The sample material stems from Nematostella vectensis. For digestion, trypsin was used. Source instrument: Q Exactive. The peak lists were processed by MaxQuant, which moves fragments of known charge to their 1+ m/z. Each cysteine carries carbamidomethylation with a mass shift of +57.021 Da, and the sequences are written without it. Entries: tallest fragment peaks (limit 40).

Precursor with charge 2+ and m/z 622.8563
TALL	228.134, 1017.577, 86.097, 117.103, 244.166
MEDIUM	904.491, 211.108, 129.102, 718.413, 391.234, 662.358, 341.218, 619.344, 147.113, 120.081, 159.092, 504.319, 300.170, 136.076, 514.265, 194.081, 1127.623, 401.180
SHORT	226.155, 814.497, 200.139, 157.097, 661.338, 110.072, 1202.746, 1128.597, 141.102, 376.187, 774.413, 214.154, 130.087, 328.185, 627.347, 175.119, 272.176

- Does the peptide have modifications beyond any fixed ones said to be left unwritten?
  No.

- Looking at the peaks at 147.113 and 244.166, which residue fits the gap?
  The gap is 97.053, which matches proline (P), residue mass 97.053.

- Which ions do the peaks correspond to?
  147.11  y1
244.17  y2
391.23  y3
504.32  y4
619.34  y5
718.41  y6
904.49  y7
1017.58  y8
228.13  b2
341.22  b3
129.10  y1-18
130.09  y1-17
226.16  y2-18
1127.62  y9-18
211.11  b2-17
200.14  a2
272.18  internal LW-28
300.17  internal LW
328.19  internal VDI
376.19  internal DIF
401.18  internal WVD
514.27  internal LWVD
86.10  L/I immonium
120.08  F immonium
159.09  W immonium

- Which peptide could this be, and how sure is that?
  VQLWVDIFPK [very strong]

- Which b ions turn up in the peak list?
  b2 and b3.